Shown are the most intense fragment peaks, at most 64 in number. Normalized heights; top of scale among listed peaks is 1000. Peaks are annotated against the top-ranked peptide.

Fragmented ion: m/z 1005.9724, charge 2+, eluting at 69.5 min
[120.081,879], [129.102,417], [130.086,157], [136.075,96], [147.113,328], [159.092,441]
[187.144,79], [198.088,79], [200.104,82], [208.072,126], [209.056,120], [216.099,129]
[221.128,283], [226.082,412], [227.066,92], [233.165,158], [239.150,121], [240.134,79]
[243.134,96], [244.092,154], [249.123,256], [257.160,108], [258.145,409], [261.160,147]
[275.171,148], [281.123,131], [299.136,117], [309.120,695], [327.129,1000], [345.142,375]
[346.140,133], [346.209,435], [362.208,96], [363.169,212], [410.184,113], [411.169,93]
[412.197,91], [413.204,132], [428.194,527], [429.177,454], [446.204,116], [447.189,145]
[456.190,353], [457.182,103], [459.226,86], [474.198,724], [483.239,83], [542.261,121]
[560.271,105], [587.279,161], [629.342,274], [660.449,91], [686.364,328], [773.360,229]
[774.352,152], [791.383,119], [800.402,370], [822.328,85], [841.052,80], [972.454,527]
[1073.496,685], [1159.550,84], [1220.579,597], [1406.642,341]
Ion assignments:
* 120.081 = imm(F)
* 129.102 = y1-H2O
* 130.086 = y1-NH3
* 147.113 = y1
* 159.092 = imm(W)
* 200.104 = internal AQ
* 216.099 = a2
* 221.128 = internal TF-CO
* 226.082 = b2-H2O
* 227.066 = b2-NH3
* 233.165 = internal FL-CO
* 244.092 = b2
* 249.123 = internal TF
* 257.160 = y2-H2O
* 258.145 = y2-NH3
* 261.160 = internal FL
* 275.171 = y2
* 327.129 = b3-H2O
* 345.142 = b3
* 346.209 = y3
* 362.208 = internal TFL
* 363.169 = internal NTF
* 412.197 = internal GPWA
* 474.198 = b4-H2O
* 483.239 = internal PWAQ
* 587.279 = b5-H2O
* 629.342 = y5
* 686.364 = y6
* 773.360 = b6-H2O
* 774.352 = b6-NH3
* 791.383 = b6
* 800.402 = y7
* 972.454 = y9
* 1073.496 = y10
* 1220.579 = y11
* 1406.642 = y12
Proposed sequence: ENTFLWFTGDNGPWAQK
ID confidence: 99%
Theoretical neutral mass: 2009.9272 Da
Protein: Arylsulfatase G (ARSG, Q96EG1)
Protein positions: 293-309
Species: Homo sapiens
Measured neutral mass: 2009.930 Da

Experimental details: The material is from Homo sapiens. Proteolysis: trypsin. Fragmentation | HCD.